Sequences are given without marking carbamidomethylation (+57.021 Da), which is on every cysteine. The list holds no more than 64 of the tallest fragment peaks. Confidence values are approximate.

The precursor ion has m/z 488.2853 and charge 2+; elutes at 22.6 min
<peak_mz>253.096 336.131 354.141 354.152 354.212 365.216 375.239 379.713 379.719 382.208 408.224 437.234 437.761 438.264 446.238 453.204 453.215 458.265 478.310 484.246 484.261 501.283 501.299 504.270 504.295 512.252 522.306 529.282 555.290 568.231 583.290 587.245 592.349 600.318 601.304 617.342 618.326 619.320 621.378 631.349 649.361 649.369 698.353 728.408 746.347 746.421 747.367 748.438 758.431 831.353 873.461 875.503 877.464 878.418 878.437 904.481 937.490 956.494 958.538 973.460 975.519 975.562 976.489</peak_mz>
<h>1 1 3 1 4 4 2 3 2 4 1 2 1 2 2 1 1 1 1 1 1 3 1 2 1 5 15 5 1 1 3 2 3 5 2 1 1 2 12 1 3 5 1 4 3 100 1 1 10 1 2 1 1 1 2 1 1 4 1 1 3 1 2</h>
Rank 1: TKPGNLFAK (confident, 99%)
PTMs: none
Elemental formula: C45H74N12O12
Error: +1.2 ppm
Matched intensity: 55%
Cleavages seen: 7 of 8
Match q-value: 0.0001
Precursor neutral mass: 974.556 Da
Order not fixed by the main ion series: A8-K9
Labelled peaks:
y7	746.421
b7	758.431
int PGNLFA	600.318
int PGNLF	529.282
y6	649.369
y3	365.216
int PGNL	382.208
y5	592.349
b7²⁺	379.713
int NLFA	446.238
y4	478.310
y8²⁺	437.761
precursor	975.562

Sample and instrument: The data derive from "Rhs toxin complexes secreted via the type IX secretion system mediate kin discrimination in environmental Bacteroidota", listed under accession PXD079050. The analysed material came from Chryseobacterium nematophagum. Conditions of this sample: material: culture supernatant (secreted proteins); genotype: wild type; time: overnight culture; extract: TCA precipitation. Digested with trypsin. Instrument for these spectra: timsTOF HT.